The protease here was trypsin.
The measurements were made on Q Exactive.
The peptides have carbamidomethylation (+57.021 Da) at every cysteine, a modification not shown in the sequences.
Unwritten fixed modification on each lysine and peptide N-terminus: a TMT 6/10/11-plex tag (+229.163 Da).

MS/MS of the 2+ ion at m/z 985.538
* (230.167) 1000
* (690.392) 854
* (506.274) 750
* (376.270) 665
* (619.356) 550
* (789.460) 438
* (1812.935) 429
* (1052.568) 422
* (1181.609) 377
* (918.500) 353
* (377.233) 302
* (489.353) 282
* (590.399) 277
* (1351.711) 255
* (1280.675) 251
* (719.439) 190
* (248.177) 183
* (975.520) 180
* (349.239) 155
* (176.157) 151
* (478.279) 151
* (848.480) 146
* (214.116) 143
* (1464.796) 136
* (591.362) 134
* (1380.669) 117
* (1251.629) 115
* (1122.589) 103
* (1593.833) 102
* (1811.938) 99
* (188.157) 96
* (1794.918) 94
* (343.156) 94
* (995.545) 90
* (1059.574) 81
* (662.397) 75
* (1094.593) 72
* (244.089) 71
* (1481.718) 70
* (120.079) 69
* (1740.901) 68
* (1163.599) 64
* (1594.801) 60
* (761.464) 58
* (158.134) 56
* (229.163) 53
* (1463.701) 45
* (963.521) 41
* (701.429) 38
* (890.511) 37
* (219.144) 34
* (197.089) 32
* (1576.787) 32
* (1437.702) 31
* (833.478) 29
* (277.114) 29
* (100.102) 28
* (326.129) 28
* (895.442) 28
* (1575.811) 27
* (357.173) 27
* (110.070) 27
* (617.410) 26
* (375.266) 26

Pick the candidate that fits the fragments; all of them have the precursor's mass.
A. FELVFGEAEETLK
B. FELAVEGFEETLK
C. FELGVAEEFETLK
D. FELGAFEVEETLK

B. Looking at matched b and y ions, we get 16 for A, 24 for B, 16 for C and 16 for D.

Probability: 90%
Assignments: y1 (376.270), y2 (489.353), y3 (590.399), y4 (719.439), y5 (848.480), y6 (995.545), y7 (1052.568), y8 (1181.609), y9 (1280.675), y10 (1351.711), y11 (1464.796), y12 (1593.833), b1 (377.233), b2 (506.274), b3 (619.356), b4 (690.392), b5 (789.460), b6 (918.500), b7 (975.520), b8 (1122.589), b9 (1251.629), b10 (1380.669), b11 (1481.718), b12 (1594.801), y4-H2O (701.429), y8-H2O (1163.599), y12-H2O (1575.811), b11-H2O (1463.701), b12-H2O (1576.787), a1 (349.239), a2 (478.279), a3 (591.362), a4 (662.397), a5 (761.464), a6 (890.511), a8 (1094.593), int FE (277.114), int AVEG (357.173), F immonium (120.079), intact tag (230.167)